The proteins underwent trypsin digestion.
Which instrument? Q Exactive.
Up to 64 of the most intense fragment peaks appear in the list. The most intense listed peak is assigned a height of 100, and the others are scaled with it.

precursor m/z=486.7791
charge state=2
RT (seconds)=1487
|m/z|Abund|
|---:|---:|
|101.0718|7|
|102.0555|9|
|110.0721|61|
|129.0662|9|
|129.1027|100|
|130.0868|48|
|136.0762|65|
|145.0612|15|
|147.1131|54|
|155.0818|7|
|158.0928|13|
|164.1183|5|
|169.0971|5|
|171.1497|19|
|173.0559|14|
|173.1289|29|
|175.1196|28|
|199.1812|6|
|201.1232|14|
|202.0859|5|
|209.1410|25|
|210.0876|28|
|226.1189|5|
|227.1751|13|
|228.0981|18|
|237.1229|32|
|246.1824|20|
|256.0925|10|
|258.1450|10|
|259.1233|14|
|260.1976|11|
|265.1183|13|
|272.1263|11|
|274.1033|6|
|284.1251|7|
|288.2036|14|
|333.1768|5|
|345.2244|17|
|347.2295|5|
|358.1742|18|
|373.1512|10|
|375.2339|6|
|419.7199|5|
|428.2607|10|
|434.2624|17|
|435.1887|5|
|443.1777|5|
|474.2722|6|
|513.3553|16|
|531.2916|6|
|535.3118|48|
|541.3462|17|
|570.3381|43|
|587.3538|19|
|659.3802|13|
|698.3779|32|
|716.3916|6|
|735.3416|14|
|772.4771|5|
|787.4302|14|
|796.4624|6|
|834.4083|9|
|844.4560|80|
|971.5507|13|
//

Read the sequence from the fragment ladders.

With m/z 486.7791 and charge 2+, the precursor has a neutral mass of 971.544 Da.

From the C-terminus, the y series, with water plus one proton (19.018) as its origin:
y1 175.1196: +156.1018 = R
y2 288.2036: +113.0840 = L/I
y3 345.2244: +57.0208 = G
y4 474.2722: +129.0478 = E
y5 587.3538: +113.0816 = L/I
y6 716.3916: +129.0378 = E
y7 787.4302: +71.0386 = A
y8 844.4560: +57.0258 = G
MH+ minus the last y ion: 128.09 = K

This spectrum was matched to KGAELEGLR, which has a computed mass of 971.540 Da. Caveat: nothing in these steps tells L from I.

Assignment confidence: secure
Labelled peaks: 175.12: y(1); 288.20: y(2); 345.22: y(3); 474.27: y(4); 587.35: y(5); 716.39: y(6); 787.43: y(7); 844.46: y(8); 158.09: y(1)-NH3; 698.38: y(6)-H2O; 169.10: b(2)-NH3; 102.06: imm E